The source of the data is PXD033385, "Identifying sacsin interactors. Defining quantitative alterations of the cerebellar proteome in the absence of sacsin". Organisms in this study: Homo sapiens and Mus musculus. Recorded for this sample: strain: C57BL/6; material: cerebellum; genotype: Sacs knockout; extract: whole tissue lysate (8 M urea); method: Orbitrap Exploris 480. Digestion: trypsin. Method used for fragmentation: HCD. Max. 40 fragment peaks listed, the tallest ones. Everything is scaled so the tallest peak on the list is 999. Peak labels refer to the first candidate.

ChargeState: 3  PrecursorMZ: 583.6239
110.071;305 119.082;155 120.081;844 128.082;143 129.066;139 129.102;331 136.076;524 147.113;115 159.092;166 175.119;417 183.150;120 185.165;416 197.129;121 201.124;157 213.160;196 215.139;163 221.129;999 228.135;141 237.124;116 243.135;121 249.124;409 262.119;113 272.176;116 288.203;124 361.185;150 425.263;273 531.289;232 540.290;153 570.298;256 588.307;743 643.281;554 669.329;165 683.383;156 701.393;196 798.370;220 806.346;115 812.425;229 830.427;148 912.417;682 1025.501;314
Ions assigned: Imm-F (120.081), y6 (588.307), b6 (643.281), Imm-Y (136.076), y1 (175.119), y6-18 (570.298), y5 (531.289), y8-18 (812.425), y7 (701.393), LE-28 internal (215.139), y7-18 (683.383), y3 (361.185), y8 (830.427), LGG internal (228.135), LE internal (243.135), b7 (806.346)
Sequence: (-18.01)-EAFQNAYLELGGLGER
Estimated confidence: 70%
Alternative assignments: something unlisted, 30%
Observed mass: 1747.850 Da